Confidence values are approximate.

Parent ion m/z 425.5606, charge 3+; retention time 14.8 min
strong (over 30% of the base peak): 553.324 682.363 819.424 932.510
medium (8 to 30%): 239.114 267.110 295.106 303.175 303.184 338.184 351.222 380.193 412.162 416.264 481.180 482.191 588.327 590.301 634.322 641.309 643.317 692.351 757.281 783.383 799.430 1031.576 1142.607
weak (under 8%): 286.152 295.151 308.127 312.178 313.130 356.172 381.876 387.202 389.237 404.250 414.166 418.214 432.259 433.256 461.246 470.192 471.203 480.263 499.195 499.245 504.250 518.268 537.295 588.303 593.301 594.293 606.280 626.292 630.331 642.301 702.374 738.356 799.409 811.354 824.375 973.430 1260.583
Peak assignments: internal HE-CO (239.11) | internal HE (267.11) | y(2)-NH3 (286.15) | y(2) (303.18) | internal LHE (380.19) | y(3) (416.26) | y(4) (553.32) | b(5) (593.30) | y(5) (682.36) | y(6) (819.42) | y(7) (932.51) | y(8) (1031.58) | y(9)-NH3 (1142.61)
Potential peptides:
- DQVLHEHIQR (99%)
Theoretical neutral mass: 1273.6527 Da
Mass error: +5.7 ppm
Share of listed intensity explained: 49%
Cleavages seen: 7 of 9
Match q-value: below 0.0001
Source protein: GTPase-activating protein and VPS9 domain-containing protein 1 (GAPVD1, Q14C86)
Position in protein: 1341-1350
Precursor neutral mass: 1273.660 Da
Order not shown by the fragments: D1-Q2, Q9-R10

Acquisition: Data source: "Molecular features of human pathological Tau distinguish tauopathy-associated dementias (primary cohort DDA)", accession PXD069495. Species: Homo sapiens. Sample conditions: material: cerebral cortex; clinical group: Alzheimer disease; extract: sarkosyl-insoluble fraction. Protease for the digest: trypsin. What were the spectra measured on? timsTOF Pro.